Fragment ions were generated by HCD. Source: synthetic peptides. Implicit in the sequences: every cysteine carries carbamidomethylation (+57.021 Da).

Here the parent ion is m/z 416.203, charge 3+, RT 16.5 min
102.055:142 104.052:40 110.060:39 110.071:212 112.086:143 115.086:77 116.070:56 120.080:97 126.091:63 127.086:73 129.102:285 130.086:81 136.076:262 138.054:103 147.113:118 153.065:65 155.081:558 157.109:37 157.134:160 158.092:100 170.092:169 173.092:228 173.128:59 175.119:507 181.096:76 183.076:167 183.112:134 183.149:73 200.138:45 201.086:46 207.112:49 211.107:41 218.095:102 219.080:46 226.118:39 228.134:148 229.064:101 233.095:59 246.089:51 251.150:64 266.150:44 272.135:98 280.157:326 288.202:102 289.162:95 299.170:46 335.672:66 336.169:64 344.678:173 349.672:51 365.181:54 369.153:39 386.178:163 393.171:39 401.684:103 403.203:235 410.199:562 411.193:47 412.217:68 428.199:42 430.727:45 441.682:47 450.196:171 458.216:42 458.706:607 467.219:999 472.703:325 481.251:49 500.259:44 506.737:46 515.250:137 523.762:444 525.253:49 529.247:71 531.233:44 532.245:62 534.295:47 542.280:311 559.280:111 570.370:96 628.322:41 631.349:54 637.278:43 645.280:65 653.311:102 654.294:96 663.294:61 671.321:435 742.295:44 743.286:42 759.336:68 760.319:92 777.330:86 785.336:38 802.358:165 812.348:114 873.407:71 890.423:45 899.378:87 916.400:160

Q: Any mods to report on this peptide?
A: No modifications to list.

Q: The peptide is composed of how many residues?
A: 10 residues.

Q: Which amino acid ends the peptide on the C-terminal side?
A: R, arginine.

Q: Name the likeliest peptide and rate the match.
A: EALNMERNNR (99%)

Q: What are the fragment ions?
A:
a1 102.055
imm(M) 104.052
imm(R-NH3) 112.086
y1-H2O 157.109
y1-NH3 158.092
a2 173.092
y1 175.119
b2-H2O 183.076
int LN-CO 200.138
b2 201.086
int NM-CO 218.095
int LN 228.134
int NM 246.089
y2-NH3 272.135
y4^2 280.157
y2 289.162
int ALN 299.170
y5-H2O^2 335.672
y5^2 344.678
y3-NH3 386.178
y6-NH3^2 401.684
y3 403.203
y6^2 410.199
y7-H2O^2 458.216
y7-NH3^2 458.706
y7^2 467.219
y8-NH3^2 515.250
y8^2 523.762
int NMER 531.233
y4-NH3 542.280
y9^2 559.280
y5-NH3 671.321
y6-NH3 802.358
y7-NH3 916.400

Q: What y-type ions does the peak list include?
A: y1, y2, y3, y4, y5, y6, y7, y8 and y9.

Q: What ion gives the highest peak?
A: The ion y7^2 gives the peak at m/z 467.219; it corresponds to the last 7 residues (NMERNNR), charge 2+.

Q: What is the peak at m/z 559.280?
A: At m/z 559.280: y9^2, corresponding to the last 9 residues (ALNMERNNR), charge 2+.

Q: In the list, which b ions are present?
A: b2.